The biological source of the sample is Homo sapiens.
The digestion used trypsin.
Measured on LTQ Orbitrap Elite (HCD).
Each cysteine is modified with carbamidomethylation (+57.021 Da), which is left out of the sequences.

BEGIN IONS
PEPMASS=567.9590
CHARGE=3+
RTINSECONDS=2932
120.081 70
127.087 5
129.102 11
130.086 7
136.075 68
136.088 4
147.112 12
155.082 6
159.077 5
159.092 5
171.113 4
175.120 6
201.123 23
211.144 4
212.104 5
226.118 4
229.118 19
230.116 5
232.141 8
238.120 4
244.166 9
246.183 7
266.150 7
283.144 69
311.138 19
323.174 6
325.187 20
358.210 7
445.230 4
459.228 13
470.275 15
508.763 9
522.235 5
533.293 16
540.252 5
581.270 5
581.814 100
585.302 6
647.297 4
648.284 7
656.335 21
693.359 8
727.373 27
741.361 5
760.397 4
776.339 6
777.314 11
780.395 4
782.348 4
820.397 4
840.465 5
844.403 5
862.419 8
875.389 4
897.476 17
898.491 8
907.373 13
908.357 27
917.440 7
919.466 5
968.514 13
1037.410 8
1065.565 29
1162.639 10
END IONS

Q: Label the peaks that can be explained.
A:
| m/z | ion |
|---|---|
| 147.112 | y1 |
| 246.183 | y2 |
| 470.275 | y4 |
| 585.302 | y5 |
| 656.335 | y6 |
| 727.373 | y7 |
| 840.465 | y8 |
| 897.476 | y9 |
| 968.514 | y10 |
| 1065.565 | y11 |
| 533.293 | y11^2 |
| 1162.639 | y12 |
| 581.814 | y12^2 |
| 311.138 | b2 |
| 540.252 | b5 |
| 862.419 | b9 |
| 129.102 | y1-H2O |
| 130.086 | y1-NH3 |
| 522.235 | b5-H2O |
| 844.403 | b9-H2O |
| 283.144 | a2 |
| 159.077 | int. GT |
| 171.113 | int. GL |
| 212.104 | int. AGT-H2O |
| 226.118 | int. PAG |
| 230.116 | int. AGT |
| 266.150 | int. PPA |
| 323.174 | int. PPAG |
| 120.081 | immonium F |
| 136.075 | immonium Y |

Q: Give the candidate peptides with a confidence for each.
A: FYAGTPPAGLAADSHVK
Certainty: high

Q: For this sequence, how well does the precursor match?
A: The deviation from the calculated m/z of 567.9580 is +1.7 ppm.

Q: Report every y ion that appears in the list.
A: y1, y2, y4, y5, y6, y7, y8, y9, y10, y11 and y12.

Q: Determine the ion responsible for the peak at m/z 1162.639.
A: The signal at m/z 1162.639 corresponds to y12, namely the last 12 residues (PPAGLAADSHVK), charge 1+.